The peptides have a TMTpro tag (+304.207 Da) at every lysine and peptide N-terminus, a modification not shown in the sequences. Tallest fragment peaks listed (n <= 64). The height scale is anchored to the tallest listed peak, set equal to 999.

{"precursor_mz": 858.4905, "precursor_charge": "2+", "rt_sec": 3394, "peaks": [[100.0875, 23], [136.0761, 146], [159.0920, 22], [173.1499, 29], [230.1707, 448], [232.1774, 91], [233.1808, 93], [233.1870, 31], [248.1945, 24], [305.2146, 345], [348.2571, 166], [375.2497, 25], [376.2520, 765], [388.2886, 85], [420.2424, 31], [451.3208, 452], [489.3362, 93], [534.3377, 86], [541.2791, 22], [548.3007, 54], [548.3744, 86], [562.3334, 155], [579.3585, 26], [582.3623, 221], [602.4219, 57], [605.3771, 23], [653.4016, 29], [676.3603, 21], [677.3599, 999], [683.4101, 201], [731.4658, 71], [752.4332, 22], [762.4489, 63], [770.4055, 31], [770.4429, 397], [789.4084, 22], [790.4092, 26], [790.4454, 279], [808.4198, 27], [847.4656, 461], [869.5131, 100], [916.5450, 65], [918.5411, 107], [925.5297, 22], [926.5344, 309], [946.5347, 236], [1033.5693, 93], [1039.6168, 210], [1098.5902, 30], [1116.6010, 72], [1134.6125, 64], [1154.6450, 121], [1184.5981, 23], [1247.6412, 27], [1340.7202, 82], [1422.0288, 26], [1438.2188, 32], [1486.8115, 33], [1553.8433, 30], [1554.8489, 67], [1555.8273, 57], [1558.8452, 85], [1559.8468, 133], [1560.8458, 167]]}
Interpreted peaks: 451.3208 = y1 +K, 582.3623 = y2 +M, 683.4101 = y3 +T, 770.4429 = y4 +S, 869.5131 = y5 +V, 926.5344 = y6 +G, 1039.6168 = y7 +I, 1154.6450 = y8 +D, 1340.7202 = y9 +W, 376.2520 = b1 +A, 562.3334 = b2 +W, 677.3599 = b3 +D, 790.4454 = b4 +I, 847.4656 = b5 +G, 946.5347 = b6 +V, 1033.5693 = b7 +S, 1134.6125 = b8 +T, 752.4332 = y4-H2O, 1116.6010 = b8-H2O, 1247.6412 = b9-H2O, 348.2571 = a1, 534.3377 = a2, 762.4489 = a4, 918.5411 = a6, 159.0920 = imm. W, 305.2146 = whole tag
Putative peptide: AWDIGVSTMK - 99%
Formula: C65[13C]14H128N14[15N]4O21S | Calculated monoisotopic mass: 1714.9573 Da | Cleavages seen: 9 of 9 | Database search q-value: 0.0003 | Neutral mass: 1714.966 Da

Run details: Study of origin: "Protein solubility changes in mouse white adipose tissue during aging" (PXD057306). The sample was taken from Mus musculus. Recorded for this sample: run type: fraction series; material: white adipose tissue; fraction: basic pH reverse phase fraction 40. enzyme=trypsin. Which instrument and fragmentation? Q Exactive HF and HCD.